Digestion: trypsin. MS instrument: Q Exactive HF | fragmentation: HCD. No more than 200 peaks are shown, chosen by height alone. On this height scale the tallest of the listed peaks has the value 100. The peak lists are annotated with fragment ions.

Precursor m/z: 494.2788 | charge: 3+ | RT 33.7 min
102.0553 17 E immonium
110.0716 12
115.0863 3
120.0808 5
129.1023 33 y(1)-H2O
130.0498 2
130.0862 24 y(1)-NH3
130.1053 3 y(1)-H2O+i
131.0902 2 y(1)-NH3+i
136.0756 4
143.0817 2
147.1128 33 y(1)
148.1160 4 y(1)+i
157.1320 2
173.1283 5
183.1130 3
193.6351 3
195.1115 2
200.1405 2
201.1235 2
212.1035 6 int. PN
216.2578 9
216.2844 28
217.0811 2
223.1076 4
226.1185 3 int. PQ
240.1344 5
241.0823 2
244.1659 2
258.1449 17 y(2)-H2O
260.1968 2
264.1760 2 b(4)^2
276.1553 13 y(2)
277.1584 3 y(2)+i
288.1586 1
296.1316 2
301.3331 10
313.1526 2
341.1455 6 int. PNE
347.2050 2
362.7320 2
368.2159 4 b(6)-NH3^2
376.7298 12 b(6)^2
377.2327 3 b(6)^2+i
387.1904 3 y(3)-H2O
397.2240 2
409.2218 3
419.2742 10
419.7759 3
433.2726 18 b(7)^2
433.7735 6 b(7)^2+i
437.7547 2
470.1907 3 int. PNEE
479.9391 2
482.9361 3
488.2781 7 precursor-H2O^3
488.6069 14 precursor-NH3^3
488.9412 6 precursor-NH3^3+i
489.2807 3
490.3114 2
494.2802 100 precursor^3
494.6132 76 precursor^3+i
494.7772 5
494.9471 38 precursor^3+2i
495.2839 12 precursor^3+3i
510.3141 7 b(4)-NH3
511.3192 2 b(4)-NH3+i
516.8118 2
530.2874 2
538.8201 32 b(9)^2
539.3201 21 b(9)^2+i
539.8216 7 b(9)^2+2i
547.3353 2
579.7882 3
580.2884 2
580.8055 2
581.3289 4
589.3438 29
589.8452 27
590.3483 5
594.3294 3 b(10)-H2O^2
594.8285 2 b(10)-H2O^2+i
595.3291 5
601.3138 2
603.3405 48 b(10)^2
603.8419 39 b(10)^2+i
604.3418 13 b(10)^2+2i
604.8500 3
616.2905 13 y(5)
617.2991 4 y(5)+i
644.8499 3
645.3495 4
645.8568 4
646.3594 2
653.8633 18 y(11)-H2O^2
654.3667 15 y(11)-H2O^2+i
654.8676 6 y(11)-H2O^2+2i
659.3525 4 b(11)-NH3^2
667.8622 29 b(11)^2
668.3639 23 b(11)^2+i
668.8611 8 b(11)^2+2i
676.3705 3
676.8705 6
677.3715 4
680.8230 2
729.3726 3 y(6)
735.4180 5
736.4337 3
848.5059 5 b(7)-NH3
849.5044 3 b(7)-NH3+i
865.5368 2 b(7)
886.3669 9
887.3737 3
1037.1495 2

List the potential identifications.
- RRTLPQLPNEEK (99%)